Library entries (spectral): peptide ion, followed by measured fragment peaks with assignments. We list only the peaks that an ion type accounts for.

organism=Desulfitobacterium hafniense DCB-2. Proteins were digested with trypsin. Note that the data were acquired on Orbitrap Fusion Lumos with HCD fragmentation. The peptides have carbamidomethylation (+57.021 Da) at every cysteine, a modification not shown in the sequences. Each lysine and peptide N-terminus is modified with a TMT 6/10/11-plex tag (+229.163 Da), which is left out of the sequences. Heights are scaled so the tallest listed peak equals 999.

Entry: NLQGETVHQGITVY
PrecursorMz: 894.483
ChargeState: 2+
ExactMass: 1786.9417
masses: [110.072, 186.088, 230.171, 266.126, 299.172, 323.148, 344.215, 429.305, 436.232, 457.299, 554.803, 585.359, 618.833, 638.339, 638.829, 642.380, 647.344, 743.429, 745.404, 771.423, 844.476, 854.461, 872.471, 943.544, 953.528, 971.540, 1080.602, 1108.600]
heights: [671, 47, 105, 225, 59, 102, 181, 64, 46, 181, 241, 230, 216, 66, 79, 122, 261, 103, 67, 488, 159, 285, 999, 203, 255, 855, 60, 122]
assignment: ["H immonium", "internal QG", "tag ion", "internal HQ", "internal LQG", "internal HQG", "b1", "a2", "internal HQGI", "b2", "b8(2+)", "b3", "b9(2+)", "b10-H2O(2+)", "b10-NH3(2+)", "b4", "b10(2+)", "a5", "b12-H2O(2+)", "b5", "a6", "b6-H2O", "b6", "a7", "b7-H2O", "b7", "a8", "b8"]
Estimated confidence: firm